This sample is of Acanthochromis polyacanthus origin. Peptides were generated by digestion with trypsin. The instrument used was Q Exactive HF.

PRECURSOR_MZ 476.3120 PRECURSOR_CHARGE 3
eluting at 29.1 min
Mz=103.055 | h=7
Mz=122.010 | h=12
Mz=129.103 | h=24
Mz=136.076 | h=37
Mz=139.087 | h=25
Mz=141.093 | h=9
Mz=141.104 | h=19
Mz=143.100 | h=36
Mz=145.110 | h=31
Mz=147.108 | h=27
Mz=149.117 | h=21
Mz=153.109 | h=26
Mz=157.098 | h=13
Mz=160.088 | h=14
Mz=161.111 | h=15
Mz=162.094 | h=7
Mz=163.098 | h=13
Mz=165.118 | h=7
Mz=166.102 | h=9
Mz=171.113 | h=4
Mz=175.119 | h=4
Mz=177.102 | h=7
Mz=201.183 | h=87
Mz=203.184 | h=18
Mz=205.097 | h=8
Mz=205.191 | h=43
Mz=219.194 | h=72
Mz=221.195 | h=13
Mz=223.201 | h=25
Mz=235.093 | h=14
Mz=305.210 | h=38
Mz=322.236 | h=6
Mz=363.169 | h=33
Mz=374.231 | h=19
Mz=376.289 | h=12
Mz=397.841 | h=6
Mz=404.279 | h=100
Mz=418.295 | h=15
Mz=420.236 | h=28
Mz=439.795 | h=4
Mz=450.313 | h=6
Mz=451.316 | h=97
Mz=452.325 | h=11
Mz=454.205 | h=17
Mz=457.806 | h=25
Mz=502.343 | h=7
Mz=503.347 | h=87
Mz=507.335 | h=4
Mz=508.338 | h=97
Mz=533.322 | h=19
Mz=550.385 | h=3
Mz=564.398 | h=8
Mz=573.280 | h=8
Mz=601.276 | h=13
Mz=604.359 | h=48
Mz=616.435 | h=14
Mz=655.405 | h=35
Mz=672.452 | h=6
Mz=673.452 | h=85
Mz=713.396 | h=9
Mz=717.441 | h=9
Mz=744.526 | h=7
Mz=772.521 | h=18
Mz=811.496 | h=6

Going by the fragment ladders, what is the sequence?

Precursor (3+) at m/z 476.3120: neutral mass 1425.914 Da.

y-ion ladder, read starting at the C-terminus, from H2O plus a proton (19.018):
y1 451.316: +432.298 = K(+304.21)
y2 508.338: +57.022 = G
y3 655.405: +147.067 = F
y 811.496: +156.091 = a gap, perhaps R, or G + V
Step from the final y ion to the whole peptide (MH+): 615.43 = an unread stretch

Reading the b ions from the N-terminus, with a proton (1.007) as the start:
b1 404.279: +403.272 = V with the terminal +304.21
b2 503.347: +99.068 = V
b3 616.435: +113.088 = L/I
b4 673.452: +57.017 = G
b5 772.521: +99.069 = V
Taking water and the last b ion from MH+ leaves 636.39 = an unread stretch

For the matched peptide, [+304.2054]-VVIGVFGK[+304.2054], the calculated mass is 1425.917 Da. The mass differences alone cannot distinguish L from I.

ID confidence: 0.99
Fragment annotation:
- 305.210: cleaved tag
- 404.279: b1+
- 451.316: y1+
- 503.347: b2+
- 508.338: y2+
- 616.435: b3+
- 655.405: y3+
- 673.452: b4+
- 744.526: a5+
- 772.521: b5+
- 811.496: y5+